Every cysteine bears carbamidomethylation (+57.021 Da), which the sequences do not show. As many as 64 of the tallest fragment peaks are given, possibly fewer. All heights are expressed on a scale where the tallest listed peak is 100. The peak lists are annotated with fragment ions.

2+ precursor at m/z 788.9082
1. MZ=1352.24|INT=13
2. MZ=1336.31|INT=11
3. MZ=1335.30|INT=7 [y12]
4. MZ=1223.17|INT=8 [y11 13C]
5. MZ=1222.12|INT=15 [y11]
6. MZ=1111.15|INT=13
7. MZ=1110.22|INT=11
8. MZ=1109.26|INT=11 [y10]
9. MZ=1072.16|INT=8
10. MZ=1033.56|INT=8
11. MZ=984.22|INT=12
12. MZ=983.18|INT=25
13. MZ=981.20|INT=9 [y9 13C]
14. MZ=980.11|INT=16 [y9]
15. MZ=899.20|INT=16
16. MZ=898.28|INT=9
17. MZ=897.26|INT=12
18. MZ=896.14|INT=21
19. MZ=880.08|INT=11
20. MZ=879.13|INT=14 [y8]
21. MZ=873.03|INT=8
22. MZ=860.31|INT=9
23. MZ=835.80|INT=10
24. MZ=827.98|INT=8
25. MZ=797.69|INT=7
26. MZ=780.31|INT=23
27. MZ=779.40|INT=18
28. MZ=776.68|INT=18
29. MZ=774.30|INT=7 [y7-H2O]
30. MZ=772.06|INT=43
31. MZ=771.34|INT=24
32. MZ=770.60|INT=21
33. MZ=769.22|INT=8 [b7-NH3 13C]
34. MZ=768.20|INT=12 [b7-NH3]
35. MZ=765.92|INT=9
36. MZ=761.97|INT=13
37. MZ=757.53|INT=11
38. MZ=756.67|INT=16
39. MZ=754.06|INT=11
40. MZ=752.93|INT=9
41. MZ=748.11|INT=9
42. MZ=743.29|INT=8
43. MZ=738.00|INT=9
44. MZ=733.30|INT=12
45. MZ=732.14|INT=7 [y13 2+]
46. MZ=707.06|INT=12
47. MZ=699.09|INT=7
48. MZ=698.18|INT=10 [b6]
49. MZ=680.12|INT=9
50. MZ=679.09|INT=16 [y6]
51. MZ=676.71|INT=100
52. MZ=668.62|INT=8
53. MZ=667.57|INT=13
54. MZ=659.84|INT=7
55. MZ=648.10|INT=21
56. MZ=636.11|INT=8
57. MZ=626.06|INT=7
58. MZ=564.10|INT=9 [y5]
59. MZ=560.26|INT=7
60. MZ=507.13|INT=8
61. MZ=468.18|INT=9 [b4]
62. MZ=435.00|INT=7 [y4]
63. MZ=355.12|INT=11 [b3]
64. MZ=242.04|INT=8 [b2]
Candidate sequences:
1. IQLLETSLDESNSK: firm
Molecular formula: C66H113N17O27 | Calculated mass: 1575.7992 Da | Matched intensity: 21% | Bond coverage: 9 of 13 | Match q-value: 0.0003 | Order not shown by the fragments: S7-L8, S11-K14

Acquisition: The protein sample was treated with trypsin for digestion. Spectra were acquired by CID fragmentation. Fragment masses are of low resolution, good to about 0.5 m/z.